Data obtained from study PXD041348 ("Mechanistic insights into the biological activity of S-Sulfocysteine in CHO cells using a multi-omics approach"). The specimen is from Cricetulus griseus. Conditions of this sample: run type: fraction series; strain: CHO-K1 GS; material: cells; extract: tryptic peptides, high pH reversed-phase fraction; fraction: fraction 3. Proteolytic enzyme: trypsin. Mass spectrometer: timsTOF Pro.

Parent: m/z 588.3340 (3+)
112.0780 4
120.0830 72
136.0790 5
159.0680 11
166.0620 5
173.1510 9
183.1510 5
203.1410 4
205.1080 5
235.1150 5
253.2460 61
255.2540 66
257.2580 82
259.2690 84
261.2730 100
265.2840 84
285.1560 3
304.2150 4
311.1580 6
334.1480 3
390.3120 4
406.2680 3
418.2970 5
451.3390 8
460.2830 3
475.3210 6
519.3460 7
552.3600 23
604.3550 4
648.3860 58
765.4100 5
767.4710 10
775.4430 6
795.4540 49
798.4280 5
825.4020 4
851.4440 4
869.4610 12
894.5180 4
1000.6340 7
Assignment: [+304.2071]-LTEFVADMTK[+304.2071] [firm]
PTMs: a TMTpro tag on the N-terminus and a TMTpro tag on K10; Theoretical neutral mass: 1761.9832 Da; Error: -1.7 ppm; Backbone bonds with an ion: 7 of 9; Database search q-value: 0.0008; Order not shown by the fragments: D7-M8, T9-K10
Peak labels: y2 552.3600, y4 798.4280, y5 869.4610, b1 418.2970, b2 519.3460, b3 648.3860, b4 795.4540, b5 894.5180, y5-H2O 851.4440, imm F 120.0830